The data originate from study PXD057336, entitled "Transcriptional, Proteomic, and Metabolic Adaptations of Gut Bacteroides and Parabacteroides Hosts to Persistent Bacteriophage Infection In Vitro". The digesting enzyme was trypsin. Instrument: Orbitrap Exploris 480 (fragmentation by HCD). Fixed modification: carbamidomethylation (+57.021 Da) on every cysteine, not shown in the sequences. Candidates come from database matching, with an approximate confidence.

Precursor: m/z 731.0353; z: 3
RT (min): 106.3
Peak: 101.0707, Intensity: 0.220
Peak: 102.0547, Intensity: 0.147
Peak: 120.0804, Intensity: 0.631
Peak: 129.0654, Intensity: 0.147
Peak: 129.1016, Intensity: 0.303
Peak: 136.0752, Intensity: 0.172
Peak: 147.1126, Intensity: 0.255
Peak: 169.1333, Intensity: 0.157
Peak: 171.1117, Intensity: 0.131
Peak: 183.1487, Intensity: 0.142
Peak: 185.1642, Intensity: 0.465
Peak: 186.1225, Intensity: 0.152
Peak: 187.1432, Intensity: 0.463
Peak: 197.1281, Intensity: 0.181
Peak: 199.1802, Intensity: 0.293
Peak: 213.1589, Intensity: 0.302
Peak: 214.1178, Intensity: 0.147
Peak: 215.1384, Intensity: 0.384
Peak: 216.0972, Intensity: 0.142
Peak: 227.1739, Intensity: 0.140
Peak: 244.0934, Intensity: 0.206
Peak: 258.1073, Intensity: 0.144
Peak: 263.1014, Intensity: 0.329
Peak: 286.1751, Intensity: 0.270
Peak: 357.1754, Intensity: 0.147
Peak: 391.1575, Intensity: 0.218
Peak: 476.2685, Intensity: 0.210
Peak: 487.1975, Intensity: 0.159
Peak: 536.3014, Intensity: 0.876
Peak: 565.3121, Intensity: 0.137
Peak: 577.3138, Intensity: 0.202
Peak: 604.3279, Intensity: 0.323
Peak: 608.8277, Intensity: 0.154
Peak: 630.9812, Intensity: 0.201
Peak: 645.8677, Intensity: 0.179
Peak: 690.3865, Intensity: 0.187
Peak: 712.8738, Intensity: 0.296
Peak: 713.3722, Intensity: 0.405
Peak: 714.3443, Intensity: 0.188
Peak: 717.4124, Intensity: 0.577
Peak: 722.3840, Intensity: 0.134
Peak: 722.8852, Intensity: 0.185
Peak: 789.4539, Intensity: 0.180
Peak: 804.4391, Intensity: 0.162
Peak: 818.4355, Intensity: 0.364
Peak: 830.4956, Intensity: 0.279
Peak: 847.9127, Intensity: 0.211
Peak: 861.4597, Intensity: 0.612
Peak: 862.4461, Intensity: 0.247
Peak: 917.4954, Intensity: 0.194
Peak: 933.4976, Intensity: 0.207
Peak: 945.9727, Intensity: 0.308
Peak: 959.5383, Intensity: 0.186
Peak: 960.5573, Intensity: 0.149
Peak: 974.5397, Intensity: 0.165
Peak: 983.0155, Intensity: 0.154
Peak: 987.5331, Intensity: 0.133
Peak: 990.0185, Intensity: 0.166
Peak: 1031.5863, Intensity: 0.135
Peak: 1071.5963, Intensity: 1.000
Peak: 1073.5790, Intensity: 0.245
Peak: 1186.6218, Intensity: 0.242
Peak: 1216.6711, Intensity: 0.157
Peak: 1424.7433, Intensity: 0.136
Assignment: TLAMQTATDNANELIQDLTK (very likely)
PTMs: none | Calculated monoisotopic mass: 2190.0838 Da | Explained intensity: 26% | Protein: ATP synthase gamma chain (atpG, A0A6N2U4B6) | Position in protein: 253-272 | Species: Bacteroides intestinalis | Neutral mass: 2190.084 Da | Order not shown by the fragments: T1-L2, M4-A11, D17-T19
Peak labels: [(101.0707, "Q immonium"), (102.0547, "E immonium"), (129.1016, "y1-18"), (147.1126, "y1"), (187.1432, "a2"), (197.1281, "b2-18"), (215.1384, "b2"), (286.1751, "b3"), (357.1754, "internal NEL"), (476.2685, "y4"), (604.3279, "y5"), (717.4124, "y6"), (830.4956, "y7"), (959.5383, "y8"), (1073.5790, "y9")]
Apparently also in the isolation window: GAFDPLGNLTLMGR (2+), giving b2 129.0654, b4 391.1575, y5 577.3138, y7 804.4391, y8 861.4597, y9 974.5397, y10 1071.5963, y11 1186.6218